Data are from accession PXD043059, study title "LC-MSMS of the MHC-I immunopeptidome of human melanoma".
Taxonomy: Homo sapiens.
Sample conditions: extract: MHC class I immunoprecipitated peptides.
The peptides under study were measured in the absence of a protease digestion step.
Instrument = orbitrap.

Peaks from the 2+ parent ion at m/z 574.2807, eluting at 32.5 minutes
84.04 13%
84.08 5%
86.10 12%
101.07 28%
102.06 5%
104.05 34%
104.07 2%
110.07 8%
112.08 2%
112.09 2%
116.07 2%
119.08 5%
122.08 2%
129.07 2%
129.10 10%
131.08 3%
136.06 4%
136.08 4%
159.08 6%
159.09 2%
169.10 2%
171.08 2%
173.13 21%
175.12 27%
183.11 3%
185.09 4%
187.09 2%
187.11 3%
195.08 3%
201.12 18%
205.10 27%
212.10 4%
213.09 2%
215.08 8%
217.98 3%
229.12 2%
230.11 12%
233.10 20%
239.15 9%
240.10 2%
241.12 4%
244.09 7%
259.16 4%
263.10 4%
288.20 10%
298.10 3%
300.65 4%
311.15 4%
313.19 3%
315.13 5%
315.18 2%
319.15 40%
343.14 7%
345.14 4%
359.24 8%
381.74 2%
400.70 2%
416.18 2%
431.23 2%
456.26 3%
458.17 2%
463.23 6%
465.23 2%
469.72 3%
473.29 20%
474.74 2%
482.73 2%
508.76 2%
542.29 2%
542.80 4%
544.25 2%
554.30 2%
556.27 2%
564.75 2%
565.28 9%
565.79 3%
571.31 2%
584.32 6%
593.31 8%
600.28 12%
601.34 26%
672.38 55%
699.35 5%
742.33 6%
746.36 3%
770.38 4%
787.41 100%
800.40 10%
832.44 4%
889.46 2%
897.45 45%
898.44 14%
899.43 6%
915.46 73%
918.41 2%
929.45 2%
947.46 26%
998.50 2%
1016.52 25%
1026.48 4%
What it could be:
* MTQDAQNALR: near certain, 99%
Molecular formula: C45H78N16O17S | Monoisotopic mass: 1146.5452 Da | Precursor mass error: +1.5 ppm | Intensity explained: 65% | Order not shown by the fragments: none
Peak labels: 84.04 is imm(Q-NH3) | 86.10 is imm(L/I) | 101.07 is imm(Q) | 104.05 is imm(M) | 112.09 is imm(R-NH3) | 175.12 is y(1) | 205.10 is a(2) | 212.10 is internal-TQ-H2O | 215.08 is b(2)-H2O | 230.11 is internal-TQ | 233.10 is b(2) | 244.09 is internal-QD | 288.20 is y(2) | 315.13 is internal-QDA | 343.14 is b(3)-H2O | 345.14 is internal-TQD | 359.24 is y(3) | 416.18 is internal-TQDA | 456.26 is y(4)-NH3 | 458.17 is b(4)-H2O | 473.29 is y(4) | 508.76 is y(9)²⁺ | 565.28 is prec-H2O²⁺ | 584.32 is y(5)-NH3 | 601.34 is y(5) | 672.38 is y(6) | 770.38 is y(7)-NH3 | 787.41 is y(7) | 897.45 is y(8)-H2O | 898.44 is y(8)-NH3 | 915.46 is y(8) | 998.50 is y(9)-H2O | 1016.52 is y(9)